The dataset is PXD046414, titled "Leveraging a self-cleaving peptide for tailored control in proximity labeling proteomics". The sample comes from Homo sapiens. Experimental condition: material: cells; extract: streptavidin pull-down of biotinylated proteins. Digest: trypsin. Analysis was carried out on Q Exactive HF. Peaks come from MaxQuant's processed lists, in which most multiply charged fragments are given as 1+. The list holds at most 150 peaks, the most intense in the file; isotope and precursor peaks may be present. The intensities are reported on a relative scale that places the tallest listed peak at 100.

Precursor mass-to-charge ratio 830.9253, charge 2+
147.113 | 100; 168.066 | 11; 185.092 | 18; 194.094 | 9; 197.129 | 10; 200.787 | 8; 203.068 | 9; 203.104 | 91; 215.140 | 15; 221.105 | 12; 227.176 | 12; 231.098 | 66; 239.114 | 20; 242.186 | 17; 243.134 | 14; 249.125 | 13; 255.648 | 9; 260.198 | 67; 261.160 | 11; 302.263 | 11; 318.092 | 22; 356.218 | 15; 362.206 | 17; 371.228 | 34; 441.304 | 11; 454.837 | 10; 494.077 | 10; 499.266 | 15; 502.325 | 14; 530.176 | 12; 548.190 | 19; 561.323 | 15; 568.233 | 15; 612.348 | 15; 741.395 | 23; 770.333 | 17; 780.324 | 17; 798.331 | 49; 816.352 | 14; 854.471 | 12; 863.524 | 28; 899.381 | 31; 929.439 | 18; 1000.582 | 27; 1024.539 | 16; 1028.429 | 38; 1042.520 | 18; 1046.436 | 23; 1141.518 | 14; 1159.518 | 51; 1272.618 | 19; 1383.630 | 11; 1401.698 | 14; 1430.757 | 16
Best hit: TESDDLHTFLLEIK [99%]
Calculated monoisotopic mass: 1659.8356 Da; Mass error: +0.3 ppm; Bonds covered: 10 of 13; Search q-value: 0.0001; Protein match: Nuclear pore complex protein Nup214 (NUP214, P35658); Residues the ladder does not order: T1-E2, S3-D5
Ion assignments: 147.11 -> y1 | 203.07 -> internal-SD | 203.10 -> a2 | 215.14 -> internal-LE-CO | 221.11 -> internal-HT-H2O | 227.18 -> internal-LL | 231.10 -> b2 | 239.11 -> internal-HT | 242.19 -> y2-H2O | 243.13 -> internal-LE | 249.13 -> internal-TF | 260.20 -> y2 | 261.16 -> internal-FL | 318.09 -> internal-SDD | 356.22 -> internal-LLE | 362.21 -> internal-TFL | 371.23 -> y3-H2O | 499.27 -> internal-LHTF | 502.33 -> y4 | 530.18 -> b5-H2O | 548.19 -> b5 | 770.33 -> a7 | 780.32 -> b7-H2O | 798.33 -> b7 | 863.52 -> y7 | 899.38 -> b8 | 1000.58 -> y8 | 1028.43 -> b9-H2O | 1046.44 -> b9 | 1141.52 -> b10-H2O | 1159.52 -> b10 | 1272.62 -> b11 | 1383.63 -> b12-H2O | 1430.76 -> y12